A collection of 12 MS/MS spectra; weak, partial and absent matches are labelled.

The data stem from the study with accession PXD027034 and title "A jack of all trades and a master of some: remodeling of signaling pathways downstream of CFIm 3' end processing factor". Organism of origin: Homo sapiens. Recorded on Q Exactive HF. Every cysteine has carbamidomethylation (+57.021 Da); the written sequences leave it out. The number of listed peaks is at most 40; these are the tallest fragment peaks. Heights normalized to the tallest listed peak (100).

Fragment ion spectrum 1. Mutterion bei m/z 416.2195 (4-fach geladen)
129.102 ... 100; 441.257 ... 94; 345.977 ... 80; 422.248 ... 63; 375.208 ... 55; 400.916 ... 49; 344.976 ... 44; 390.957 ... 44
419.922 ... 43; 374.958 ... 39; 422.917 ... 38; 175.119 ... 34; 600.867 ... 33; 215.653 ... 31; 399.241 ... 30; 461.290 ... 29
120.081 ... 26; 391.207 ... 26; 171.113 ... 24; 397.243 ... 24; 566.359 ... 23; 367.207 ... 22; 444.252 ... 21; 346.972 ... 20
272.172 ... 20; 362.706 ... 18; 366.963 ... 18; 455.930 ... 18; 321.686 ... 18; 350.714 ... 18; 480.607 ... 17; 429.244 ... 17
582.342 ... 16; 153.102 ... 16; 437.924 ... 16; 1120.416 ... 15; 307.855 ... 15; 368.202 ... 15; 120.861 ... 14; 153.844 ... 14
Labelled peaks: none made
Best match: unidentified

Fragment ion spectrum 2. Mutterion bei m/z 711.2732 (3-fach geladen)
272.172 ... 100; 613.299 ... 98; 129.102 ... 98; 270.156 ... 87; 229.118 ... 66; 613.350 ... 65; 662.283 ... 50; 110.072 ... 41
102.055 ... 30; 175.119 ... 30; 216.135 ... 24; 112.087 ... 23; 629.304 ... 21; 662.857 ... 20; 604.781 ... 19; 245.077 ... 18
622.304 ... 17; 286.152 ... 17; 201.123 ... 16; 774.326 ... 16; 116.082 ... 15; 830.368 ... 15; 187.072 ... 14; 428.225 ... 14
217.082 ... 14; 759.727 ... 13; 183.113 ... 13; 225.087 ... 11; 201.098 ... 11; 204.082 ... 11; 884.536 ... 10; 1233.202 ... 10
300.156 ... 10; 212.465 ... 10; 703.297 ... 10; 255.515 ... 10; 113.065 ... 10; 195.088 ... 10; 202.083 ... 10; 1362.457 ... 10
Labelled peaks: none made
Best match: not identified

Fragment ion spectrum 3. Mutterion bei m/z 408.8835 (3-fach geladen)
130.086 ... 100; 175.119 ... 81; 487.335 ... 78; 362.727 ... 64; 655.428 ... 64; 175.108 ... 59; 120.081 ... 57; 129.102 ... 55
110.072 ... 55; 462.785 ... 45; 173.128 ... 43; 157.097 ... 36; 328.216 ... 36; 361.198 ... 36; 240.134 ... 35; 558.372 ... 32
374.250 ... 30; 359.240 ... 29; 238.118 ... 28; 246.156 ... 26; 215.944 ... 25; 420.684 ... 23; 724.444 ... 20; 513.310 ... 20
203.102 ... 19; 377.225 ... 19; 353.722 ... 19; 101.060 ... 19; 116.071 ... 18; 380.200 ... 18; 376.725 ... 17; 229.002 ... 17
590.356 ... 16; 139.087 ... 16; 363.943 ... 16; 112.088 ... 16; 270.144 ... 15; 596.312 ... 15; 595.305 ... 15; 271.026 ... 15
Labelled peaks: y3 374.250; y4 487.335; y5 558.372; y6 655.428; y6(2+) 328.216; b2 203.102; y1-18 129.102; y1-17 130.086; y7-98 724.444; y7-98(2+) 362.727; y9-98(2+) 462.785; y10-98(2+) 513.310; a2 175.108; immonium R-17 112.088
Best match: TTSIS[Phospho]PALARK (near certain, 98%)
Precursor mass error: +1.0 ppm | Backbone bonds with an ion: 5 of 10 | Residues the ladder does not order: S3-S5, A9-K11

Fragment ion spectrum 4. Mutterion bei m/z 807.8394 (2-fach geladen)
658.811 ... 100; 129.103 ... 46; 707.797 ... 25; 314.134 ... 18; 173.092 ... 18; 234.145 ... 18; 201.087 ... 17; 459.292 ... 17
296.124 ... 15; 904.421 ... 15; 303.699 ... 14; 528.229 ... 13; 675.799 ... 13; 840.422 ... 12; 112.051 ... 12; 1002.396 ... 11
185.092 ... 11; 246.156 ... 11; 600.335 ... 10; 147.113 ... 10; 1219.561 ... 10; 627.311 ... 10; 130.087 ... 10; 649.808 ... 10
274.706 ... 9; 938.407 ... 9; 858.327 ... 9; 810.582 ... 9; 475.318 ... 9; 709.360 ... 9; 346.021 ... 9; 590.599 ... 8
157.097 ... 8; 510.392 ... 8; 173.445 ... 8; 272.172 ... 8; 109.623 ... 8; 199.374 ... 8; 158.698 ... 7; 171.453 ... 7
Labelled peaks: none made
Best match: none found

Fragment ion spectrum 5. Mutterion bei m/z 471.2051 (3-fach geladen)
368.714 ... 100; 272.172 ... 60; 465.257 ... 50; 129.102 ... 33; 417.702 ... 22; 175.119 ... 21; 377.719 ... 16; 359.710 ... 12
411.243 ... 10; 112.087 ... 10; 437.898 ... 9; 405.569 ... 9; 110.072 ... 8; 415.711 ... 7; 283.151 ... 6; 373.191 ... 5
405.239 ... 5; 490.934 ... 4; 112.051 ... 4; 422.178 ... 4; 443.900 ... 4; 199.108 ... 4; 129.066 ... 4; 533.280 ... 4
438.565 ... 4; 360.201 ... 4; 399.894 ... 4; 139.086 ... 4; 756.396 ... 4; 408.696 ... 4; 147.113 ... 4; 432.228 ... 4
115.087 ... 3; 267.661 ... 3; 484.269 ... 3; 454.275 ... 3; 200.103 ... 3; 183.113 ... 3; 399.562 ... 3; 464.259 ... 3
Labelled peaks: none made
Best match: unassigned

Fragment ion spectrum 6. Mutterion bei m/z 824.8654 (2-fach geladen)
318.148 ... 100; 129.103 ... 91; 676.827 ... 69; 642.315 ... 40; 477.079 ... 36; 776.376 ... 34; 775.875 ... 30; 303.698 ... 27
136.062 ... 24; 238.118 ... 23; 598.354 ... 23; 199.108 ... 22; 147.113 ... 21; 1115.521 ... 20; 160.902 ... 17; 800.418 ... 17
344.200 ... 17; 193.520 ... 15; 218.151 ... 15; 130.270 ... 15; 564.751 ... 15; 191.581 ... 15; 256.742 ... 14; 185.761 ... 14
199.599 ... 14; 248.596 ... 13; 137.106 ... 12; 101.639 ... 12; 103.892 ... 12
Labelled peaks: none made
Best match: none found

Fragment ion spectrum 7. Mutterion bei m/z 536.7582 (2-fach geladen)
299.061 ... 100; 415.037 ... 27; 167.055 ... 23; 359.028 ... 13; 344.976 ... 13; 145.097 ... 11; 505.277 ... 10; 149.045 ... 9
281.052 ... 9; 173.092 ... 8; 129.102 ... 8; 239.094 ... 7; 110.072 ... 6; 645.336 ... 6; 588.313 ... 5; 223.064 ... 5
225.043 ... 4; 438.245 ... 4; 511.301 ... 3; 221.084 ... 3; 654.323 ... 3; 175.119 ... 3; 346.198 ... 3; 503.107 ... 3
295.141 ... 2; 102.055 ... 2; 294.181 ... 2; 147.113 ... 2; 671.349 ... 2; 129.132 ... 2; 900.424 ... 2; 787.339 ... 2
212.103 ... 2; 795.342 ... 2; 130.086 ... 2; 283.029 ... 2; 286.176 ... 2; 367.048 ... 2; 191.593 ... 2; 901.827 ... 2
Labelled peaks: none made
Best match: not identified

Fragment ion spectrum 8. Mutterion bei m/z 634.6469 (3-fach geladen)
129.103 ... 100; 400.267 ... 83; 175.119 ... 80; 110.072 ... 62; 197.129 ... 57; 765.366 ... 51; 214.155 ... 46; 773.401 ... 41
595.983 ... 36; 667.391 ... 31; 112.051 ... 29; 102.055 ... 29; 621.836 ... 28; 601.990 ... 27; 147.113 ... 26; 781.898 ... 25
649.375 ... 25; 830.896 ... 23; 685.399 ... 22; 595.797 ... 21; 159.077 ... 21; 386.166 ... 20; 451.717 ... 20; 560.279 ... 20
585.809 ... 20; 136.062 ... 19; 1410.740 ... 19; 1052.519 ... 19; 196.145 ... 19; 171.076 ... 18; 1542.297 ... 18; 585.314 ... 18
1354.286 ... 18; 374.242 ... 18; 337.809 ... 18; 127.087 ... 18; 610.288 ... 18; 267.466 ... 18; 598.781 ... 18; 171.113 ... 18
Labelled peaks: none made
Best match: unassigned

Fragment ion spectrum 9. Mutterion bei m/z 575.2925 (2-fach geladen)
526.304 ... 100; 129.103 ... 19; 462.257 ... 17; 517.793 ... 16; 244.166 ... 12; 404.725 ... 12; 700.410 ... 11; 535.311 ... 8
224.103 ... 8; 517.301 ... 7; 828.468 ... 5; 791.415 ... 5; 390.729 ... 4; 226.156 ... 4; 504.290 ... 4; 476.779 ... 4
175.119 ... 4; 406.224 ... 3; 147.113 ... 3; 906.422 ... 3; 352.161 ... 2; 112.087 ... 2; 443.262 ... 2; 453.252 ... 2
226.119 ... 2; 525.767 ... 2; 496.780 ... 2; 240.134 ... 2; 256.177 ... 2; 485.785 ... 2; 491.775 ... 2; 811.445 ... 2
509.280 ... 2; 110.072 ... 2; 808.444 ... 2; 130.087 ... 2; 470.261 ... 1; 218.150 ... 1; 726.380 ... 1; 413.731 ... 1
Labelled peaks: y1 147.113; y2 244.166; y4 470.261; b2 256.177; b7 906.422; y1-18 129.103; y1-17 130.087; y2-18 226.156; b7-98 808.444; b7-98(2+) 404.725; precursor-98(2+) 526.304; immonium R-17 112.087
Best match: RVSRT[Phospho]PEPK (likely, 70%); alternatively RVS[Phospho]RTPEPK (long shot, 25%)

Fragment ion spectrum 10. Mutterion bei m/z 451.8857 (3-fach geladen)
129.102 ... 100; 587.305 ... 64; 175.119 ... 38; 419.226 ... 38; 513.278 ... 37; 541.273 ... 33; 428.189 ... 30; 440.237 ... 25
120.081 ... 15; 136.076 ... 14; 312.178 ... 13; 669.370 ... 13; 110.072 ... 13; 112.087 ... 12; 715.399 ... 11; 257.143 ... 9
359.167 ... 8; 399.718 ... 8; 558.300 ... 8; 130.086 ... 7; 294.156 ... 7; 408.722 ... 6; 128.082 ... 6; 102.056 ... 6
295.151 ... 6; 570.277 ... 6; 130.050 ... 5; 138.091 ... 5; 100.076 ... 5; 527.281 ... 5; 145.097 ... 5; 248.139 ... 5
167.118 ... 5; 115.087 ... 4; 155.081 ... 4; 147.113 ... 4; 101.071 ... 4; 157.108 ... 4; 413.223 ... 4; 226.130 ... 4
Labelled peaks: y1 175.119; y2 312.178; y3 440.237; y4 587.305; y4(2+) 294.156; y5 715.399; b3 359.167; y1-18 157.108; y2-17 295.151; y4-17 570.277; b2-18 226.130; b4-98 428.189; b5-98 541.273; b6-98 669.370; b7-98(2+) 408.722; precursor-98(3+) 419.226; immonium Q 101.071; immonium H 110.072; immonium R-17 112.087; immonium F 120.081
Best match: RSDS[Phospho]IKFQHR (very likely, 85%); alternatively RS[Phospho]DSIKFQHR (long shot, 10%)
Precursor mass error: +0.2 ppm | Backbone bonds with an ion: 6 of 9 | Residues the ladder does not order: R1-D3, S4-I5

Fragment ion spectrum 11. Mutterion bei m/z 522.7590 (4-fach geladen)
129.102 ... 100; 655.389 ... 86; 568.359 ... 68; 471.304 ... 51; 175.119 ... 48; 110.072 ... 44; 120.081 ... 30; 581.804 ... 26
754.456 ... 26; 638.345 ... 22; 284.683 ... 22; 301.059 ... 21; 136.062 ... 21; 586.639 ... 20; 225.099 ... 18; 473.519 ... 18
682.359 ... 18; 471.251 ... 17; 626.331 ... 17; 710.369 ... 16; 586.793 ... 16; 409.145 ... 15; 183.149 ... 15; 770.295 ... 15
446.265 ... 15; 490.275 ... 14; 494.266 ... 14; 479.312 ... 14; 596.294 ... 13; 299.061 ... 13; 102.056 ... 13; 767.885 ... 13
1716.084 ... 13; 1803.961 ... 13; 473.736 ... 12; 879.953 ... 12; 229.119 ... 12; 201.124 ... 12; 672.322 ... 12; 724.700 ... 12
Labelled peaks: y1 175.119; y4 471.304; y5 568.359; y5(2+) 284.683; y6 655.389; y7 754.456; y8(2+) 446.265; y11-98(2+) 581.804; y14-98(2+) 710.369; y15-98(2+) 767.885; internal-SL 201.124; internal-SH 225.099; internal-VE 229.119; immonium E 102.056; immonium H 110.072
Best match: KVEVDGSLS[Phospho]DSHVSPPAKR (likely, 70%); alternatively KVEVDGSLSDS[Phospho]HVSPPAKR (long shot, 25%)

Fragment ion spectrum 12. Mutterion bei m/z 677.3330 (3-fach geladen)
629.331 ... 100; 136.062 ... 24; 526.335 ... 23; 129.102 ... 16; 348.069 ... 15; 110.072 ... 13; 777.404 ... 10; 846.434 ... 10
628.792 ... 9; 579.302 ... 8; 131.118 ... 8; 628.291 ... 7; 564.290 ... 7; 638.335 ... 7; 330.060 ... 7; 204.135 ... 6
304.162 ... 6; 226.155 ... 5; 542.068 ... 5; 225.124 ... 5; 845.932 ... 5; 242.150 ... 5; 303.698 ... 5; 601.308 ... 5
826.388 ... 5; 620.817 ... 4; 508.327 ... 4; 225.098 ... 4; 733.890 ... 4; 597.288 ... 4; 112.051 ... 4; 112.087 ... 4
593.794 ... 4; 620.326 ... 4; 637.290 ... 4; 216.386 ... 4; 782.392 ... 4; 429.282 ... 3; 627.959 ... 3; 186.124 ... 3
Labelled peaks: none made
Best match: no confident match